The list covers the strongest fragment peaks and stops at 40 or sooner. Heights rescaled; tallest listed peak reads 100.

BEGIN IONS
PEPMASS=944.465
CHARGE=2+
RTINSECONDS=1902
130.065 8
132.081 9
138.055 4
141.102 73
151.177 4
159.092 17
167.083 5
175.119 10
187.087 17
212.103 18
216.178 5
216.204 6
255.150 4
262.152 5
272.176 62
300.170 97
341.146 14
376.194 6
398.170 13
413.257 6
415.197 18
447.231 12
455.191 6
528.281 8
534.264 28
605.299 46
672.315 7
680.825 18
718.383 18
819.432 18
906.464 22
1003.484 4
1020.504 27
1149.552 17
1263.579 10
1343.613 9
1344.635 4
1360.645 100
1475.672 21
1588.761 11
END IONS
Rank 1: IWLDPNENSTIASANSR [confident]
Mods: none | Formula: C80H126N24O29 | Share of listed intensity explained: 79% | Backbone bonds with an ion: 14 of 16 | Precursor neutral mass: 1886.915 Da
Labelled peaks: y1 +R = 175.12; y2 +S = 262.15; y3 +N = 376.19; y4 +A = 447.23; y5 +S = 534.26; y6 +A = 605.30; y7 +I = 718.38; y8 +T = 819.43; y9 +S = 906.46; y10 +N = 1020.50; y11 +E = 1149.55; y13 +PN = 1360.65; y13++ = 680.83; y14 +D = 1475.67; y15 +L = 1588.76; b2 +IW = 300.17; b3 +L = 413.26; b4 +D = 528.28; y10-NH3 = 1003.48; y13-NH3 = 1343.61; y13-NH3++ = 672.32; a2 = 272.18; int PN = 212.10; int PNE = 341.15; int WLD = 415.20; int PNEN = 455.19; W immonium = 159.09

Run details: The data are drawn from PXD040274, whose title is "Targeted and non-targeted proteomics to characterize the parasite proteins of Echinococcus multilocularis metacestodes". The specimen is from Echinococcus multilocularis. Experimental condition: material: metacestode vesicle tissue; method: nanoLC C18, Q Exactive, data-dependent label-free. Proteolysis was carried out with trypsin. Ion dissociation was performed by HCD.